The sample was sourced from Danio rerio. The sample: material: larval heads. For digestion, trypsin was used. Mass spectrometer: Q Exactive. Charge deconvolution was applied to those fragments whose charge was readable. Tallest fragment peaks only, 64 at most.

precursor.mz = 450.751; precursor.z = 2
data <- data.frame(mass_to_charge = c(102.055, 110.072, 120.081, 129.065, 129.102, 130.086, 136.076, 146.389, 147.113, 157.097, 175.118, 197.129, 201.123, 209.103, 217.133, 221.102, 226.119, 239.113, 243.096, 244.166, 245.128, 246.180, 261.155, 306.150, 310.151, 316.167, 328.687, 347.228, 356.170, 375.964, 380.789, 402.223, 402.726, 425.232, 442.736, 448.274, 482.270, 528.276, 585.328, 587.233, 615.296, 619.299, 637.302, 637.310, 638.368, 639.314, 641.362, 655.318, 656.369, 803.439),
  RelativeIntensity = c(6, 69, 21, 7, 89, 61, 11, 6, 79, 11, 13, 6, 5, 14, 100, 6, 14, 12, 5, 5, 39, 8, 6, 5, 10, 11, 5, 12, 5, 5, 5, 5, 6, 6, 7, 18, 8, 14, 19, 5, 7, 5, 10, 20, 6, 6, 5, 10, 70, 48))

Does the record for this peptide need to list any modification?
None.

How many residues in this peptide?
A total of 8 residues.

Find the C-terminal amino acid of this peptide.
That is lysine (K).

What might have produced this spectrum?
#1 PFAHTTVK, probability 99%

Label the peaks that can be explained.
y1 at 147.11, y2 at 246.18, y3 at 347.23, y4 at 448.27, y5 at 585.33, y6 at 656.37, y6^2 at 328.69, y7 at 803.44, y7^2 at 402.22, b2 at 245.13, b3 at 316.17, b6 at 655.32, y1-H2O at 129.10, y1-NH3 at 130.09, y6-H2O at 638.37, b6-H2O at 637.31, a2 at 217.13, internal-TV at 201.12, internal-AH at 209.10, internal-HT-H2O at 221.10, internal-HT at 239.11, internal-AHT at 310.15, internal-FAH at 356.17, immonium H at 110.07, immonium F at 120.08

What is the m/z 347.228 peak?
The peak at m/z 347.228 belongs to y3, i.e. the last 3 residues (TVK), charge 1+.

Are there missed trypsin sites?
None.

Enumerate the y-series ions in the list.
y1, y2, y3, y4, y5, y6 and y7.

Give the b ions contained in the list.
b2, b3 and b6.